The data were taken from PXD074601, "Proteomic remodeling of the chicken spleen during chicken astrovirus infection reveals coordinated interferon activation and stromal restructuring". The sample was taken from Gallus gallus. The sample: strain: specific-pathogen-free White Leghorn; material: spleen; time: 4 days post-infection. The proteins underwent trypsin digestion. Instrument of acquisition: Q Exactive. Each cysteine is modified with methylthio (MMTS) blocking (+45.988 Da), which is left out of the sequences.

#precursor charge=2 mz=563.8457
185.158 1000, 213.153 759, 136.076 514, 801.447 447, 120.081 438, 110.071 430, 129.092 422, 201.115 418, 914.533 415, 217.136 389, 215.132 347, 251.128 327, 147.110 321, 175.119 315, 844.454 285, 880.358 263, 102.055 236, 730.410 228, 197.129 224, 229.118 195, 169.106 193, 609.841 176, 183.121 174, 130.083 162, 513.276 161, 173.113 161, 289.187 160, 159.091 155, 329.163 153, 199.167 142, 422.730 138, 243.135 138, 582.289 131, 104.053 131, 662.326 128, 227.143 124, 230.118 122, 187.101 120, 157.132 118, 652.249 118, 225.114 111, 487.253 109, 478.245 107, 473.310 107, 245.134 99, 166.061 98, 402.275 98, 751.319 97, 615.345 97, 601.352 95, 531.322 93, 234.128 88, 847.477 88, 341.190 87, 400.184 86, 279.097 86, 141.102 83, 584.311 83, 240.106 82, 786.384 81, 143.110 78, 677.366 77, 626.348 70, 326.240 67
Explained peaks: immonium E 102.055, y3 289.187, b3 326.240, y4 402.275, y5 473.310, y7 730.410, y8 801.447, y9 914.533
Possible identities:
- VLLAEQALAAK | 0.90
Modifications: none | Monoisotopic mass: 1125.6758 Da | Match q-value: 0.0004 | From protein: Optineurin (OPTN, Q90Z16) | Residues: 409-419 | Taxon: Gallus gallus | Precursor neutral mass: 1125.677 Da | Order taken from the database: V1-L2, E5-Q6, A9-K11